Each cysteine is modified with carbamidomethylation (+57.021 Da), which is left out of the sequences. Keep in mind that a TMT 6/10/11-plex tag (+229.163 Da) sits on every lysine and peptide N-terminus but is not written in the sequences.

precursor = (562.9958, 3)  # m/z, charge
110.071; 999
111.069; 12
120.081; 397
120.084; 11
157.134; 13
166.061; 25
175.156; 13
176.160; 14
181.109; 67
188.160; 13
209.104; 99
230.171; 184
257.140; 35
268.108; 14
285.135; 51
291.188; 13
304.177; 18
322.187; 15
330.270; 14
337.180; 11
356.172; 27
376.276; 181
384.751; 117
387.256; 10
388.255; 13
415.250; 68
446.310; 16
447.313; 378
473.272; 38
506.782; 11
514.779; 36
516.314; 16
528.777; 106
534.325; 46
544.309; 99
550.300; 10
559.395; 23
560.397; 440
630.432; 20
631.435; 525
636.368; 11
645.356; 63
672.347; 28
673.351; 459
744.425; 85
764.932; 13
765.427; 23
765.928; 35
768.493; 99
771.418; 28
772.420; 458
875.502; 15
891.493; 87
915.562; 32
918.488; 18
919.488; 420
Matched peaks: 110.07 = H immonium, 120.08 = F immonium, 181.11 = internal-HA-CO, 209.10 = internal-HA, 230.17 = whole tag, 257.14 = internal-FH-CO, 285.14 = internal-FH, 322.19 = internal-HAL, 356.17 = internal-FHA, 376.28 = y1, 384.75 = y5++, 388.26 = a1, 447.31 = y2, 473.27 = b2, 516.31 = a3, 528.78 = b7++, 544.31 = b3, 560.40 = y3, 631.44 = y4, 636.37 = y10++, 645.36 = a4, 673.35 = b4, 744.43 = a5, 768.49 = y5, 772.42 = b5, 891.49 = a6, 915.56 = y6, 919.49 = b6
Shortlist:
  WGAEVFHALAK, probability 0.99
Mods: only the fixed ones
Monoisotopic mass: 1685.9659 Da
Mass error: -0.2 ppm
Intensity explained: 91%
Cleavages seen: 10 of 10
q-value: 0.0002
Taxon: Synechococcus elongatus
Neutral mass: 1685.966 Da
Residues the ladder does not order: none

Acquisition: Taxonomy: Synechococcus elongatus PCC 7942 = FACHB-805. The study asks how the circadian clock controls glycogen metabolism in the cyanobacterium Synechococcus elongatus PCC 7942, focusing on rhythmic condensation of glycogen synthase GlgA. Cells collected at dawn and dusk were separated into insoluble pellet and soluble supernatant fractions, and their proteomes were compared by TMT-labelled quantitative proteomics. Sample details: strain: PCC 7942; time: dusk; extract: insoluble pellet fraction. The protease here was trypsin. The fragmentation method was HCD, and the measurements were made on Orbitrap Fusion Lumos.